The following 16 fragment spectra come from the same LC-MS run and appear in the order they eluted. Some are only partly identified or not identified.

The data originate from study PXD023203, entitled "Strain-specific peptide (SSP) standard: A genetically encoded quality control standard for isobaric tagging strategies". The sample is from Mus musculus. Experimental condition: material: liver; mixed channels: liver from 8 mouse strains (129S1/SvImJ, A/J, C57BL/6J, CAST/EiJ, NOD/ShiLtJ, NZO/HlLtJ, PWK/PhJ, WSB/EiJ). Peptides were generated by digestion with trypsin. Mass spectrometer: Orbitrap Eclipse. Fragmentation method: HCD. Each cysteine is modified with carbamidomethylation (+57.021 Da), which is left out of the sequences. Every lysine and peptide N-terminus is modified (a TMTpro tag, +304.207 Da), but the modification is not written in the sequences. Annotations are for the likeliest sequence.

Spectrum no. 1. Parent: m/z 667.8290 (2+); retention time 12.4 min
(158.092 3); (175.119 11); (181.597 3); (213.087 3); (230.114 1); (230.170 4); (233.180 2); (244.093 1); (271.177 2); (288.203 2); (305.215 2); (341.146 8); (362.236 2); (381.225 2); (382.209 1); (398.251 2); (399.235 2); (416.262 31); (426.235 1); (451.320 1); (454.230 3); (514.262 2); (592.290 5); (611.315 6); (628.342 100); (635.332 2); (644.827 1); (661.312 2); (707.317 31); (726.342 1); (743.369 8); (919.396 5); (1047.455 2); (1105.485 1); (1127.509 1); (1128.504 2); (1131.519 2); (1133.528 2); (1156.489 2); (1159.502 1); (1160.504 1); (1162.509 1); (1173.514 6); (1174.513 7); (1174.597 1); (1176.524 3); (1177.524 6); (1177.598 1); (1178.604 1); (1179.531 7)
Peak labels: 175.119 -> y1 +R, 288.203 -> y2 +I, 416.262 -> y3 +Q, 628.342 -> y5 +PD, 743.369 -> y6 +D, 362.236 -> b1 +G, 592.290 -> b3 +S(+27.99)D, 707.317 -> b4 +D, 919.396 -> b6 +PD, 1047.455 -> b7 +Q, 158.092 -> y1-NH3, 271.177 -> y2-NH3, 398.251 -> y3-H2O, 399.235 -> y3-NH3, 514.262 -> y4-NH3, 611.315 -> y5-NH3, 726.342 -> y6-NH3, 213.087 -> int. DP, 244.093 -> int. DQ, 341.146 -> int. PDQ, 454.230 -> int. PDQI, 305.215 -> intact tag
Top candidate: GS(+27.99)DDPDQIR
Confidence: 90%
Intensity explained: 78%
Cleavages seen: 6 of 8

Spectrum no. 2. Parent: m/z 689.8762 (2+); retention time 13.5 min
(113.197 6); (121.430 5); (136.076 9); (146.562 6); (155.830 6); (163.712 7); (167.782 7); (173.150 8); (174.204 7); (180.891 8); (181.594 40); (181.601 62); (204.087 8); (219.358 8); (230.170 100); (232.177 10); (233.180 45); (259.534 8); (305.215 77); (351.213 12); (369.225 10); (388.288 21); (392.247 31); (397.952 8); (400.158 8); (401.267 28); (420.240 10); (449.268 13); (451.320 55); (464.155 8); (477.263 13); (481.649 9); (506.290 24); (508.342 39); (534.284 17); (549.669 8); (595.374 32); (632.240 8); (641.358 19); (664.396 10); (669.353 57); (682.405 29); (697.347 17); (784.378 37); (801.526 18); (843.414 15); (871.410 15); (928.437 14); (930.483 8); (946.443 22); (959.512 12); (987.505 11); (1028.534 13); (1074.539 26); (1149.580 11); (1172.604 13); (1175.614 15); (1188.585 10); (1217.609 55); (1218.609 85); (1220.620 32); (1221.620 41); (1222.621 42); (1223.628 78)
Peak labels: no ion series assigned
Top candidate: no confident match

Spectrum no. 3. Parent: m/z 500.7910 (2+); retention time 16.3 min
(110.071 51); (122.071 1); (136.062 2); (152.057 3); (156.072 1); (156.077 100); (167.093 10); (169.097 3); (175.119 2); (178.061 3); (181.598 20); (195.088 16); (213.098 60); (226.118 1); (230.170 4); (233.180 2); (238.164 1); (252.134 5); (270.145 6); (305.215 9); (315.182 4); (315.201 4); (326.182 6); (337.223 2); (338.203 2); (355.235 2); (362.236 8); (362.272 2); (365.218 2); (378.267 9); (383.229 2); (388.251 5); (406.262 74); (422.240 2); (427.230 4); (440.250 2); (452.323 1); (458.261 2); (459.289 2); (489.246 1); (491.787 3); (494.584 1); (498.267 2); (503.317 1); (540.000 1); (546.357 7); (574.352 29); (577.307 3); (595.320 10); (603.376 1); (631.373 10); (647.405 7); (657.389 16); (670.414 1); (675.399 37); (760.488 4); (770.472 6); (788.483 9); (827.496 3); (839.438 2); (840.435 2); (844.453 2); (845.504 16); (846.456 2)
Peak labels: 156.077 -> y1 +H, 213.098 -> y2 +G, 326.182 -> y3 +L, 427.230 -> y4 +T, 498.267 -> y5 +A, 595.320 -> y6 +P, 406.262 -> b1 +T, 503.317 -> b2 +P, 574.352 -> b3 +A, 675.399 -> b4 +T, 788.483 -> b5 +L, 845.504 -> b6 +G, 195.088 -> y2-H2O, 577.307 -> y6-H2O, 657.389 -> b4-H2O, 770.472 -> b5-H2O, 827.496 -> b6-H2O, 378.267 -> a1, 546.357 -> a3, 647.405 -> a4, 760.488 -> a5, 491.787 -> p-H2O²⁺, 169.097 -> int. PA, 252.134 -> int. PAT-H2O, 270.145 -> int. PAT, 383.229 -> int. PATL, 440.250 -> int. PATLG, 110.071 -> immonium H, 305.215 -> intact tag
Top candidate: TPATLGH
Confidence: 99%
Intensity explained: 82%
Cleavages seen: 6 of 6
Termini: one end was not made by the enzyme

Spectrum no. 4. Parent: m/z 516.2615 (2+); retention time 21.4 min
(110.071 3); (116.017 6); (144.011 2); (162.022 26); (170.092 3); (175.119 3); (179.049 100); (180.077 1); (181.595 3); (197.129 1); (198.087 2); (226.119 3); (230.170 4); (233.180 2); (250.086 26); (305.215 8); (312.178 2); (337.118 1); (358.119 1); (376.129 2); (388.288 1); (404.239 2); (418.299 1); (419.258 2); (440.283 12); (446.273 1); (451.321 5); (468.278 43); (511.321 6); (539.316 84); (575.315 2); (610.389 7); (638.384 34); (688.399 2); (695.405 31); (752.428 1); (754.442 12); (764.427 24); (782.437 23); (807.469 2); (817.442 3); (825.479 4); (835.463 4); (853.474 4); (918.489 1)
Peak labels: 179.049 -> y1 +C, 250.086 -> y2 +A, 337.118 -> y3 +S, 468.278 -> b1 +Y, 539.316 -> b2 +A, 638.384 -> b3 +V, 695.405 -> b4 +G, 782.437 -> b5 +S, 853.474 -> b6 +A, 376.129 -> y4-H2O, 764.427 -> b5-H2O, 835.463 -> b6-H2O, 440.283 -> a1, 511.321 -> a2, 610.389 -> a3, 754.442 -> a5, 825.479 -> a6, 305.215 -> intact tag
Top candidate: YAVGSAC
Confidence: 99%
Intensity explained: 83%
Cleavages seen: 6 of 6
Termini: one end was not made by the enzyme

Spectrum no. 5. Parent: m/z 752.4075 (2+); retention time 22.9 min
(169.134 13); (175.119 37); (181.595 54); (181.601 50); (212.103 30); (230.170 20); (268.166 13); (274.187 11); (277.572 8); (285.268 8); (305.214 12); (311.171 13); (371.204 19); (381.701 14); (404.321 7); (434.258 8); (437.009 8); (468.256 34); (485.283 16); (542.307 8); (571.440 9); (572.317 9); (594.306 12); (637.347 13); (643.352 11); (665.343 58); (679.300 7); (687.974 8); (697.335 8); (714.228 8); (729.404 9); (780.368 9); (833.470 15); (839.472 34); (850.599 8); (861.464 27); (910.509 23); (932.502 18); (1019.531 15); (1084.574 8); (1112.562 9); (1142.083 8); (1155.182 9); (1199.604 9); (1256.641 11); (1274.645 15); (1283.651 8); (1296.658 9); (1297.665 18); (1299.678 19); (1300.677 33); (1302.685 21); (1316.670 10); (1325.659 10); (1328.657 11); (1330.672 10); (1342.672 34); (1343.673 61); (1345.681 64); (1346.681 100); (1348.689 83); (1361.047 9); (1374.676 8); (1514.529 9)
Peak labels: 175.119 -> y1 +R, 274.187 -> y2 +V, 485.283 -> y4 +PN, 572.317 -> y5 +S, 643.352 -> y6 +A, 839.472 -> y8 +PV, 910.509 -> y9 +A, 1084.574 -> y11 +SS, 594.306 -> b3 +S(+27.99)SS, 665.343 -> b4 +A, 861.464 -> b6 +PV, 932.502 -> b7 +A, 1019.531 -> b8 +S, 371.204 -> y3-NH3, 468.256 -> y4-NH3, 637.347 -> a4, 833.470 -> a6, 268.166 -> int. APV, 311.171 -> int. PNV, 305.214 -> intact tag
Top candidate: S(+27.99)SSAPVASPNVR
Confidence: 35%
Also possible: SS(+27.99)SAPVASPNVR (25%); SSS(+27.99)APVASPNVR (25%)

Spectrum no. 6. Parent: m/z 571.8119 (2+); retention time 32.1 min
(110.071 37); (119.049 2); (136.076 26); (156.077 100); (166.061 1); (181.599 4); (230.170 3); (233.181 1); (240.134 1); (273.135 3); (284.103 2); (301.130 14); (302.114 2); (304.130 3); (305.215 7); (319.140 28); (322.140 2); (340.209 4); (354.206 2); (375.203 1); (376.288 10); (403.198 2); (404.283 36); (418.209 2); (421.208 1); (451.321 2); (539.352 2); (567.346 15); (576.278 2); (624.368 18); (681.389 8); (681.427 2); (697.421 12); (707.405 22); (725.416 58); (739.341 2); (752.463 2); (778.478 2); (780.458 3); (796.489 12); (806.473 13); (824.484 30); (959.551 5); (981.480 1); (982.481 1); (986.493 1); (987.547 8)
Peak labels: 156.077 -> y1 +H, 319.140 -> y2 +Y, 418.209 -> y3 +V, 576.278 -> y5 +GT, 739.341 -> y6 +Y, 404.283 -> b1 +V, 567.346 -> b2 +Y, 624.368 -> b3 +G, 725.416 -> b4 +T, 824.484 -> b5 +V, 987.547 -> b6 +Y, 301.130 -> y2-H2O, 707.405 -> b4-H2O, 806.473 -> b5-H2O, 376.288 -> a1, 539.352 -> a2, 697.421 -> a4, 796.489 -> a5, 959.551 -> a6, 304.130 -> int. YGT-H2O, 322.140 -> int. YGT, 421.208 -> int. YGTV, 110.071 -> immonium H, 136.076 -> immonium Y, 305.215 -> intact tag
Top candidate: VYGTVYH
Confidence: 99%
Intensity explained: 90%
Cleavages seen: 6 of 6
Termini: one end was not made by the enzyme

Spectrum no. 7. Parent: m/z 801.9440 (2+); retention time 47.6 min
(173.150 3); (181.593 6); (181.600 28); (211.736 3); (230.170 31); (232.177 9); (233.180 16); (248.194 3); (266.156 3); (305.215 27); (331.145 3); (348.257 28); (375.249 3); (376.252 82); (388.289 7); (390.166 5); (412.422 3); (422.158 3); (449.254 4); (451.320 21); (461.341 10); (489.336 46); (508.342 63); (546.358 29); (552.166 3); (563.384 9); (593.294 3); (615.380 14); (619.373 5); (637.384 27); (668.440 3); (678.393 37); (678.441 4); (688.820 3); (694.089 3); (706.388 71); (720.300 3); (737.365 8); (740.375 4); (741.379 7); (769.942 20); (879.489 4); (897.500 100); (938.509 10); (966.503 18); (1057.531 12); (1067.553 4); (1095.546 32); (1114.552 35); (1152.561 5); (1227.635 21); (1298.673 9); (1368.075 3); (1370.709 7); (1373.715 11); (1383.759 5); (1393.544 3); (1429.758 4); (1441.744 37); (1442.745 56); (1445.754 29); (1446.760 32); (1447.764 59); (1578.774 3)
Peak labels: 451.320 -> y1 +K, 508.342 -> y2 +G, 637.384 -> y3 +E, 897.500 -> y5 +PY, 449.254 -> y5²⁺, 1057.531 -> y6 +C, 1114.552 -> y7 +G, 1227.635 -> y8 +L, 376.252 -> b1 +A, 489.336 -> b2 +L, 546.358 -> b3 +G, 706.388 -> b4 +C, 966.503 -> b6 +PY, 1095.546 -> b7 +E, 1152.561 -> b8 +G, 619.373 -> y3-H2O, 879.489 -> y5-H2O, 348.257 -> a1, 461.341 -> a2, 678.393 -> a4, 938.509 -> a6, 1067.553 -> a7, 331.145 -> int. LGC, 390.166 -> int. PYE, 305.215 -> intact tag
Top candidate: ALGCPYEGK
Confidence: 99%
Intensity explained: 60%
Cleavages seen: 7 of 8
Termini: one end was not made by the enzyme

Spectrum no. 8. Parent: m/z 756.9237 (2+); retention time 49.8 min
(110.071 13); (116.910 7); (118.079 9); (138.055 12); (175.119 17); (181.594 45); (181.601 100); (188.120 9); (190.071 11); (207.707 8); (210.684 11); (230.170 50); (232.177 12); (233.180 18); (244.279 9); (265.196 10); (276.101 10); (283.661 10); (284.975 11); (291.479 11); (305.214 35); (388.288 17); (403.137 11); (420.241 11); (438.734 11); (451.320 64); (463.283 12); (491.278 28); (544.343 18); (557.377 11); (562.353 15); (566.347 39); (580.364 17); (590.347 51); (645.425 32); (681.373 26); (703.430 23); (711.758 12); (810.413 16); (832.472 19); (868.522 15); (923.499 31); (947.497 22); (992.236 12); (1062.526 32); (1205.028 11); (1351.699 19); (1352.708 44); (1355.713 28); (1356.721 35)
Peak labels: 451.320 -> y1 +K, 566.347 -> y2 +D, 681.373 -> y3 +D, 810.413 -> y4 +E, 923.499 -> y5 +L, 420.241 -> b1 +S(+27.99), 491.278 -> b2 +A, 590.347 -> b3 +V, 703.430 -> b4 +L, 832.472 -> b5 +E, 947.497 -> b6 +D, 1062.526 -> b7 +D, 463.283 -> a2, 562.353 -> a3, 305.214 -> intact tag
Top candidate: S(+27.99)AVLEDDK
Confidence: 90%
Intensity explained: 39%
Cleavages seen: 7 of 7

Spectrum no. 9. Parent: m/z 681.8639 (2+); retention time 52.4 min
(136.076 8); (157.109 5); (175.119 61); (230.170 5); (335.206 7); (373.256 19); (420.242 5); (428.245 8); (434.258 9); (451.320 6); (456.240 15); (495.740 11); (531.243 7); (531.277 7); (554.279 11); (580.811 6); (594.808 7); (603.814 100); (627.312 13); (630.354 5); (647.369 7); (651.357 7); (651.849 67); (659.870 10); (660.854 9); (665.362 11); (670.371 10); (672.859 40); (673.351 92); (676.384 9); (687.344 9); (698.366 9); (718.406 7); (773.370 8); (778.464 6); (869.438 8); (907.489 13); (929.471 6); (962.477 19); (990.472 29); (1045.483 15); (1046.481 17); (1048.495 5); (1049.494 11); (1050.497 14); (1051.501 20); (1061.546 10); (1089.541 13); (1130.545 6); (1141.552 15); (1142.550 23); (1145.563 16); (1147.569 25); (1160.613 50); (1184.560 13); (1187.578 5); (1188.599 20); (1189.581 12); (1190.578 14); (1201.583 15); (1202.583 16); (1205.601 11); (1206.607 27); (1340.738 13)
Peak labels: 175.119 -> y1 +R, 373.256 -> y3 +VV, 665.362 -> y5 +YE, 929.471 -> y7 +IE(+21.98), 434.258 -> b1 +E, 698.366 -> b3 +IE(+21.98), 990.472 -> b5 +YE, 1089.541 -> b6 +V, 1188.599 -> b7 +V, 157.109 -> y1-H2O, 670.371 -> a3, 962.477 -> a5, 1061.546 -> a6, 1160.613 -> a7, 672.859 -> p-H2O²⁺, 673.351 -> p-NH3²⁺, 136.076 -> immonium Y
Top candidate: EIEYEVVR with a sodium ion in place of a proton (+21.982 Da) (unlocalised)
Confidence: 90%

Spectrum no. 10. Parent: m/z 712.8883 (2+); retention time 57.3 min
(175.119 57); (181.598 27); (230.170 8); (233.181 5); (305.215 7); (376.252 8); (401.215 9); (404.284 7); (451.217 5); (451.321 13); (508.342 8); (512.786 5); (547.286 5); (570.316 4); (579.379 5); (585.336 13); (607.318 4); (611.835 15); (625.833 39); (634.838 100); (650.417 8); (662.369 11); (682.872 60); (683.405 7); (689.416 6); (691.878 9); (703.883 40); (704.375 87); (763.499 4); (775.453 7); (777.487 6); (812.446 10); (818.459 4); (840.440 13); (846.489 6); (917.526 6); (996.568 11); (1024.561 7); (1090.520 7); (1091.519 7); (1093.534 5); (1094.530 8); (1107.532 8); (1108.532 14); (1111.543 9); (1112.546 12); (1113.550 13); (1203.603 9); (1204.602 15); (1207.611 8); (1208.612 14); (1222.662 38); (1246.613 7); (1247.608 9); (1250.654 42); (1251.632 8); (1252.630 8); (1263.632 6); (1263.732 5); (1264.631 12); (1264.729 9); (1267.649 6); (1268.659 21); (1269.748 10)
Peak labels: 175.119 -> y1 +R, 401.215 -> y3 +PE, 585.336 -> y5 +LA, 376.252 -> b1 +A, 689.416 -> b4 +IAE, 840.440 -> b5 +E(+21.98), 1024.561 -> b7 +LA, 1250.654 -> b9 +PE, 812.446 -> a5, 996.568 -> a7, 1222.662 -> a9, 703.883 -> p-H2O²⁺, 704.375 -> p-NH3²⁺, 305.215 -> intact tag
Top candidate: AIAEELAPER plus a sodium ion in place of a proton (+21.982 Da), site not determined
Confidence: 90%

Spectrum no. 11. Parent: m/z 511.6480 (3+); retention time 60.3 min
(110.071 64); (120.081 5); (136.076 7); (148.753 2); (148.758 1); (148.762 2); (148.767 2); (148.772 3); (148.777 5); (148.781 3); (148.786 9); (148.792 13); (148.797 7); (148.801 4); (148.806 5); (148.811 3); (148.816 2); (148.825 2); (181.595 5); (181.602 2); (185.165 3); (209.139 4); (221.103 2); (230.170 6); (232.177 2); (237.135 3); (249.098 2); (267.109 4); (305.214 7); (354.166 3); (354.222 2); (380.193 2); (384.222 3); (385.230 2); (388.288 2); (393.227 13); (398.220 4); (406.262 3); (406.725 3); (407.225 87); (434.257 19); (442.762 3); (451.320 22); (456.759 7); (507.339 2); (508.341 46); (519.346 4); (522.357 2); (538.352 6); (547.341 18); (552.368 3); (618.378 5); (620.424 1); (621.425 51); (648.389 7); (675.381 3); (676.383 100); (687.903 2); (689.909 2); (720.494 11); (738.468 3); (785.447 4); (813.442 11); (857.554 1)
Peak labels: 451.320 -> y1 +K, 508.341 -> y2 +G, 621.425 -> y3 +I, 720.494 -> y4 +V, 857.554 -> y5 +H, 434.257 -> b1 +E, 547.341 -> b2 +I, 676.383 -> b3 +E, 813.442 -> b4 +H, 407.225 -> b4²⁺, 456.759 -> b5²⁺ +V, 398.220 -> b4-H2O²⁺, 406.262 -> a1, 519.346 -> a2, 648.389 -> a3, 785.447 -> a4, 209.139 -> int. HV-CO, 237.135 -> int. HV, 249.098 -> int. EH-H2O, 267.109 -> int. EH, 380.193 -> int. IEH, 110.071 -> immonium H, 305.214 -> intact tag
Top candidate: EIEHVIGK
Confidence: 99%
Intensity explained: 76%
Cleavages seen: 7 of 7
Termini: one end was not made by the enzyme

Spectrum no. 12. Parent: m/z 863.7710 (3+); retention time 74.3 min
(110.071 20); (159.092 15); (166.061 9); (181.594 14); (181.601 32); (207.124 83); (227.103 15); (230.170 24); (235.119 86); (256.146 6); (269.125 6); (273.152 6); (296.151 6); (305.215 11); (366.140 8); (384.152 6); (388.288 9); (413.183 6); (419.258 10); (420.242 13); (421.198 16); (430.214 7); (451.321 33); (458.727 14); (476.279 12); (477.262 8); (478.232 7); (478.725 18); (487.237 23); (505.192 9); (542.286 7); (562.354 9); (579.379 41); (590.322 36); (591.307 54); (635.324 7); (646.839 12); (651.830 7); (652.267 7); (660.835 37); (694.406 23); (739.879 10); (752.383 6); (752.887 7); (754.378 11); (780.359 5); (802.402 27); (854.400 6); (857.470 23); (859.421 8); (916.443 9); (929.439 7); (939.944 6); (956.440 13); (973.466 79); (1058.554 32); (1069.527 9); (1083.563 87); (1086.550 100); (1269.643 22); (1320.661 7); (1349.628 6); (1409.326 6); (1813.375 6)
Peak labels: 451.321 -> y1 +K, 579.379 -> y2 +Q, 694.406 -> y3 +D, 857.470 -> y4 +Y, 1083.563 -> y6 +PE, 542.286 -> y6²⁺, 1269.643 -> y7 +W, 635.324 -> y7²⁺, 752.383 -> y9²⁺ +PH, 420.242 -> b1 +N(+0.98), 477.262 -> b2 +G, 591.307 -> b3 +N, 802.402 -> b5 +PN, 859.421 -> b6 +G, 916.443 -> b7 +G, 973.466 -> b8 +G, 1086.550 -> b9 +L, 1320.661 -> b11 +PH, 660.835 -> b11²⁺, 562.354 -> y2-NH3, 956.440 -> b8-NH3, 1069.527 -> b9-NH3, 651.830 -> b11-H2O²⁺, 939.944 -> b15-NH3²⁺, 1058.554 -> a9, 207.124 -> int. PH-CO, 227.103 -> int. PE, 235.119 -> int. PH, 269.125 -> int. GNP, 413.183 -> int. WPE, 421.198 -> int. PHW, 505.192 -> int. PEYD, 110.071 -> immonium H, 159.092 -> immonium W, 305.215 -> intact tag, 752.887 -> y9²⁺ iso1
Top candidate: N(+0.98)GNPNGGGLPHWPEYDQK
Confidence: 65%
Also possible: NGNPN(+0.98)GGGLPHWPEYDQK (25%); NGN(+0.98)PNGGGLPHWPEYDQK (10%)

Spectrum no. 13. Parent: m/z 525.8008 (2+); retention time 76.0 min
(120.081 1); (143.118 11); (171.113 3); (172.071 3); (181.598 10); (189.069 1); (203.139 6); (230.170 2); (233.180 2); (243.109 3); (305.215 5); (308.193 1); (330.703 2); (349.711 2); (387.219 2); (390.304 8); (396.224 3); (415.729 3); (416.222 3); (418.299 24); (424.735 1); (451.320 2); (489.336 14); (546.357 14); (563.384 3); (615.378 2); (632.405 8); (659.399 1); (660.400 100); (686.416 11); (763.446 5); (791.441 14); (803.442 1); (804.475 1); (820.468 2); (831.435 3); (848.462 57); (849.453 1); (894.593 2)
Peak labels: 203.139 -> y2 +LA, 418.299 -> b1 +I, 489.336 -> b2 +A, 546.357 -> b3 +G, 660.400 -> b4 +N, 791.441 -> b5 +M, 848.462 -> b6 +G, 831.435 -> b6-NH3, 390.304 -> a1, 632.405 -> a4, 763.446 -> a5, 820.468 -> a6, 143.118 -> int. GL-CO, 171.113 -> int. GL, 172.071 -> int. GN, 189.069 -> int. MG, 243.109 -> int. AGN, 305.215 -> intact tag, 849.453 -> b6 iso1
Top candidate: IAGNMGLA
Confidence: 99%
Intensity explained: 84%
Cleavages seen: 6 of 7
Termini: one end was not made by the enzyme

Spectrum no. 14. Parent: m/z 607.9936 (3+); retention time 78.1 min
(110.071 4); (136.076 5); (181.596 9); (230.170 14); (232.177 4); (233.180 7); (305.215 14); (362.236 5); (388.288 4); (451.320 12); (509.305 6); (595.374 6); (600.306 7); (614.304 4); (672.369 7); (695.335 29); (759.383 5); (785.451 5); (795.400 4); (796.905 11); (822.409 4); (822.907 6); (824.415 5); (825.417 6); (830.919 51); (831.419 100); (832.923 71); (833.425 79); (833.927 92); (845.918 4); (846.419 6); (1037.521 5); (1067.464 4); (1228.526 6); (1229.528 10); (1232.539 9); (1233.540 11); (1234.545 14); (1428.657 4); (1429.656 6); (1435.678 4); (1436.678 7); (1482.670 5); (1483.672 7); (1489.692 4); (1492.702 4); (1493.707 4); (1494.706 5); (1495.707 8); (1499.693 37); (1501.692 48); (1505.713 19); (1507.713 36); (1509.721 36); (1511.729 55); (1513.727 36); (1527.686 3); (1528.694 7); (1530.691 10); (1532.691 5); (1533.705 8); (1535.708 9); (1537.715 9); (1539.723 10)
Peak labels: 451.320 -> y1 +K, 595.374 -> y3 +GS, 1037.521 -> y6 +YQE(+21.98), 362.236 -> b1 +G, 509.305 -> b2 +F, 672.369 -> b3 +Y, 785.451 -> b4 +I, 136.076 -> immonium Y, 305.215 -> intact tag
Top candidate: GFYIYQEGSK + a sodium ion in place of a proton (+21.982 Da) (site open)
Confidence: 40%

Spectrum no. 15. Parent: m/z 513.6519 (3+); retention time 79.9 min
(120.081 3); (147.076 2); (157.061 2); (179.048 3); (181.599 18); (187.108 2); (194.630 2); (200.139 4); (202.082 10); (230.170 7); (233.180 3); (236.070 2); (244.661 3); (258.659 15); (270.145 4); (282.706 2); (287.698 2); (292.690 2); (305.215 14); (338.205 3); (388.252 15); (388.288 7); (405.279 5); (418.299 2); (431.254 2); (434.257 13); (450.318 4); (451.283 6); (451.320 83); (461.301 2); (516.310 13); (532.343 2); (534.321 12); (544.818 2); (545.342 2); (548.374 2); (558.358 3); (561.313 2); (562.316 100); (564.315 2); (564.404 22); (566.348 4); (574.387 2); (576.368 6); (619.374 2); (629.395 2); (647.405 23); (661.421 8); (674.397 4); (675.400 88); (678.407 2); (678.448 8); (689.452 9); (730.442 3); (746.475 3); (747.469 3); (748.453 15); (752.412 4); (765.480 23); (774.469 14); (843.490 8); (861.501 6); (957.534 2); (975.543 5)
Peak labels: 451.320 -> y1 +K, 564.404 -> y2 +L, 282.706 -> y2²⁺, 678.448 -> y3 +N, 765.480 -> y4 +S, 434.257 -> b1 +T(+27.99), 562.316 -> b2 +Q, 675.400 -> b3 +L, 774.469 -> b4 +V, 861.501 -> b5 +S, 975.543 -> b6 +N, 661.421 -> y3-NH3, 747.469 -> y4-H2O, 748.453 -> y4-NH3, 843.490 -> b5-H2O, 957.534 -> b6-H2O, 534.321 -> a2, 647.405 -> a3, 746.475 -> a4, 187.108 -> int. VS, 202.082 -> int. SN, 305.215 -> intact tag
Top candidate: T(+27.99)QLVSNLK
Confidence: 90%
Intensity explained: 72%
Cleavages seen: 7 of 7

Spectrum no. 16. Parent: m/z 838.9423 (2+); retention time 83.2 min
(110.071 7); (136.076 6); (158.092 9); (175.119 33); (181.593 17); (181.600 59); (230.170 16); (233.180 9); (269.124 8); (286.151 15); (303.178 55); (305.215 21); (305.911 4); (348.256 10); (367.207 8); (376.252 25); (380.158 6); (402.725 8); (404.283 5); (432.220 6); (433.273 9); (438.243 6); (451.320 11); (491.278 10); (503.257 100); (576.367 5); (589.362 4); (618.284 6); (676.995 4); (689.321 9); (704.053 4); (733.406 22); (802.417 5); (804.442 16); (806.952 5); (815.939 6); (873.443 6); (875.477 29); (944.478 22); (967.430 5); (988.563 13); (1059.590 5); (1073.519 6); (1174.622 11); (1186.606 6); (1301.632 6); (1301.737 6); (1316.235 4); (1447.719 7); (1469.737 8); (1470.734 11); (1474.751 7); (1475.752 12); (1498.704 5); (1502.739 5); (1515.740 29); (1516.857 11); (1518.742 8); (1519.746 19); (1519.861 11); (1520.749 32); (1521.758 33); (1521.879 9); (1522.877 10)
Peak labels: 175.119 -> y1 +R, 303.178 -> y2 +Q, 432.220 -> y3 +E, 503.257 -> y4 +A, 618.284 -> y5 +D, 689.321 -> y6 +A, 873.443 -> y8 +AI, 944.478 -> y9 +A, 1073.519 -> y10 +E, 1186.606 -> y11 +L, 1301.632 -> y12 +S(+27.99), 376.252 -> b1 +A, 491.278 -> b2 +S(+27.99), 733.406 -> b4 +LE, 804.442 -> b5 +A, 875.477 -> b6 +A, 988.563 -> b7 +I, 1059.590 -> b8 +A, 1174.622 -> b9 +D, 158.092 -> y1-NH3, 286.151 -> y2-NH3, 348.256 -> a1, 576.367 -> a3, 305.215 -> intact tag
Top candidate: AS(+27.99)LEAAIADAEQR
Confidence: 90%
Intensity explained: 50%
Cleavages seen: 12 of 12